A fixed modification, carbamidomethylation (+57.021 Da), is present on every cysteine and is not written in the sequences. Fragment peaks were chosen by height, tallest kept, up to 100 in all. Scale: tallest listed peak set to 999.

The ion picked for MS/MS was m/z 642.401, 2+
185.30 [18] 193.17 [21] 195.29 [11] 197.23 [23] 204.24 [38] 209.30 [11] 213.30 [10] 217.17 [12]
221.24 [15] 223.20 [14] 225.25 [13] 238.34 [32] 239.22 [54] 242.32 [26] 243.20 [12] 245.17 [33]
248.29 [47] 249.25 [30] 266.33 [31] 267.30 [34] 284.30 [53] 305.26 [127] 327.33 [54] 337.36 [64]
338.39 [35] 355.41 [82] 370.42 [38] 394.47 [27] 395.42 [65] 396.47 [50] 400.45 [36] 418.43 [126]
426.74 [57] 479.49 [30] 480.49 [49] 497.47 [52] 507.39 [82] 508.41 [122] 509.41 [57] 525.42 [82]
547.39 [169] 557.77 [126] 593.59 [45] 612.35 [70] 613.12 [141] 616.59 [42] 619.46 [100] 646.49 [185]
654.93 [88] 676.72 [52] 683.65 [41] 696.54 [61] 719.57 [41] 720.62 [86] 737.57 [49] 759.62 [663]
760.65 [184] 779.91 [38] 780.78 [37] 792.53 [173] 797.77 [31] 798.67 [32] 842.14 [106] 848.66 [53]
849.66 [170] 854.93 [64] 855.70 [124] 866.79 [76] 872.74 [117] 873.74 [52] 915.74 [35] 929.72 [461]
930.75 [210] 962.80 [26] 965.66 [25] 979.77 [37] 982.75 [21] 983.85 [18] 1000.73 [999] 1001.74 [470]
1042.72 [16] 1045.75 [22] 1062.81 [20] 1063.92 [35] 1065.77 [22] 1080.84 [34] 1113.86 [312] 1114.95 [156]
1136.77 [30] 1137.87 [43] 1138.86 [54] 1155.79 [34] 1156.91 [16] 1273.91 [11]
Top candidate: (ac)-KLAGILVELTGK (0.90)
PTMs: acetylation on the N-terminus; Theoretical neutral mass: 1282.7860 Da; Share of listed intensity explained: 74%; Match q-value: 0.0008; Species: Escherichia coli
Matched peaks: 204.24 is y2, 305.26 is y3, 418.43 is y4, 547.39 is y5, 646.49 is y6, 759.62 is y7, 872.74 is y8, 929.72 is y9, 1000.73 is y10, 1113.86 is y11, 557.77 is y11 2+, 284.30 is b2, 355.41 is b3, 525.42 is b5, 737.57 is b7, 866.79 is b8, 979.77 is b9, 1080.84 is b10, 1137.87 is b11, 400.45 is y4-H2O, 855.70 is y8-NH3, 982.75 is y10-H2O, 266.33 is b2-H2O, 267.30 is b2-NH3, 337.36 is b3-H2O, 394.47 is b4-H2O, 395.42 is b4-NH3, 507.39 is b5-H2O, 508.41 is b5-NH3, 719.57 is b7-H2O, 720.62 is b7-NH3, 848.66 is b8-H2O, 849.66 is b8-NH3, 962.80 is b9-NH3, 1062.81 is b10-H2O, 327.33 is a3, 497.47 is a5, 760.65 is y7 isotope, 873.74 is y8 isotope, 930.75 is y9 isotope, 1001.74 is y10 isotope, 1114.95 is y11 isotope

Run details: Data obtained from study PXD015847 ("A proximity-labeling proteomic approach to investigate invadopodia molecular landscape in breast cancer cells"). Origin (species): Homo sapiens. Sample details: strain: MDA-MB-231; material: cells; extract: avidin pulldown of biotinylated proteins. Digest: trypsin. Mass spectrometer used: LTQ Orbitrap Velos. MS2 resolution: low (0.5 m/z tolerance).